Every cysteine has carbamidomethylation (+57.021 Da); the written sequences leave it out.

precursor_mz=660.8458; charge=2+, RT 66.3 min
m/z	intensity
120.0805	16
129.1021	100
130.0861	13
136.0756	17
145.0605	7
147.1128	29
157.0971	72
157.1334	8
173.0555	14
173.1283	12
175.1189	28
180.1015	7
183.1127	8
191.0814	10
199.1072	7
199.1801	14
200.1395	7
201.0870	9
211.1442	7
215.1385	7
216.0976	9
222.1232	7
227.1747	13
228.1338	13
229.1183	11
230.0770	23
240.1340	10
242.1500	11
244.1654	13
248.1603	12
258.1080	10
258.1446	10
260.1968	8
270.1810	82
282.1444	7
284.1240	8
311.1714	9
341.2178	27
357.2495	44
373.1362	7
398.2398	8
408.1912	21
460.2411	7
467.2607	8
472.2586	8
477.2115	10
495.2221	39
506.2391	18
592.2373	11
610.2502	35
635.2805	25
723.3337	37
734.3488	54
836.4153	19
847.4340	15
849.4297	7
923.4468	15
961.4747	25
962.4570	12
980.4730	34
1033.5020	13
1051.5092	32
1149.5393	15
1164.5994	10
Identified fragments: [(147.1128, "y1"), (248.1603, "y2"), (408.1912, "y3"), (495.2221, "y4"), (610.2502, "y5"), (723.3337, "y6"), (836.4153, "y7"), (923.4468, "y8"), (980.4730, "y9"), (1051.5092, "y10"), (1164.5994, "y11"), (157.0971, "b1"), (270.1810, "b2"), (341.2178, "b3"), (398.2398, "b4"), (130.0861, "y1-NH3"), (477.2115, "y4-H2O"), (592.2373, "y5-H2O"), (962.4570, "y9-H2O"), (1033.5020, "y10-H2O"), (467.2607, "b5-H2O"), (129.1021, "a1"), (145.0605, "int. GS"), (199.1801, "int. LL-CO"), (216.0976, "int. AGS"), (227.1747, "int. LL"), (229.1183, "int. LD"), (240.1340, "int. GSL-H2O"), (242.1500, "int. IAG"), (258.1446, "int. GSL")]
Proposed peptides: {"(+43.01)-IIAGSLLDSCTK": 0.99}
PTMs: carbamylation on the N-terminus | Formula: C55H97N15O20S | Monoisotopic mass: 1319.6755 Da | Share of listed intensity explained: 60% | Protein: T-complex protein 1 subunit delta (CCT4, P50991) | Residues: 111-122 | Organism: Homo sapiens | Stretches of unproven order: none

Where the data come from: organism=Homo sapiens. The sample: clinical group: histologically normal; time: adult; material: CD4+ T cells; extract: basic reversed-phase peptide fractionation; method: basic reversed-phase fractionation, LTQ Orbitrap Elite; fraction: 16. Fragmentation | HCD.